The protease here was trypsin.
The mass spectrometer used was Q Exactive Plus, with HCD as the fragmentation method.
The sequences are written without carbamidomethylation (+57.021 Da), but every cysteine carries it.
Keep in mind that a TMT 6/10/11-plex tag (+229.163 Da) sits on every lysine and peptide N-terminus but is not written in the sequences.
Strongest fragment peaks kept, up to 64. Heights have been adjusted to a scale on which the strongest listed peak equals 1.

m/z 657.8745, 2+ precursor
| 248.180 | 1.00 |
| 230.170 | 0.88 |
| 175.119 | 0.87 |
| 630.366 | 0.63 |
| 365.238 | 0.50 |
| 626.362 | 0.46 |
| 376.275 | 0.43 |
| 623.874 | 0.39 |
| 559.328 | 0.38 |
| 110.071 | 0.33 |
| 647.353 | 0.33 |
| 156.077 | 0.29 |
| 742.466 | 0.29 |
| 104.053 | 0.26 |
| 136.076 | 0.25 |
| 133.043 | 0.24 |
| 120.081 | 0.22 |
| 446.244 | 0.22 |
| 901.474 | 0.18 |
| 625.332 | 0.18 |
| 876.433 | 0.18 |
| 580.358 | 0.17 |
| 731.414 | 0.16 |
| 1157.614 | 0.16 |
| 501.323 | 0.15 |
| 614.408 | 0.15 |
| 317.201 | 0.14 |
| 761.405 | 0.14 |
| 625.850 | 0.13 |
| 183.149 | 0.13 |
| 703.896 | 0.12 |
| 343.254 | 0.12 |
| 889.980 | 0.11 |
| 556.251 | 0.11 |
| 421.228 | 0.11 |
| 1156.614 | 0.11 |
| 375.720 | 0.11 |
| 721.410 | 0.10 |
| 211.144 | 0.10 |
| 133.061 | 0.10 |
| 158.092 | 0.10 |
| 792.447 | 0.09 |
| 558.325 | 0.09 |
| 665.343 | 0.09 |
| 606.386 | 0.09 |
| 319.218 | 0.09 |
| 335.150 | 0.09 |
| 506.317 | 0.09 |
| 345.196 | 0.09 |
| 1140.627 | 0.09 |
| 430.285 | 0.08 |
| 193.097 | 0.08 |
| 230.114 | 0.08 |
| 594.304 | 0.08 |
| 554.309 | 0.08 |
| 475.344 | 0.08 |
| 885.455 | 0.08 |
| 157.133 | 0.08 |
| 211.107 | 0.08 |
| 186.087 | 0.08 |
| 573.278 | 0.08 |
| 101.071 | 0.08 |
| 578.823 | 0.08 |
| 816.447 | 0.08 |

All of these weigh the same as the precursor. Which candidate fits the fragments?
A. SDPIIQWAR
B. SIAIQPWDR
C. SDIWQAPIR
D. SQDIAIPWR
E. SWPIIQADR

SIAIQPWDR, labeled B. Totals of matched b and y ions: 3 for A, 9 for B, 3 for C, 3 for D and 3 for E.

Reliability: high, 99%
Fragment assignments: 175.119 (y1); 573.278 (y4); 885.455 (y7); 317.201 (b1); 430.285 (b2); 501.323 (b3); 614.408 (b4); 742.466 (b5); 1140.627 (b8); 158.092 (y1-NH3); 556.251 (y4-NH3); 101.071 (immonium Q); 230.170 (tag ion)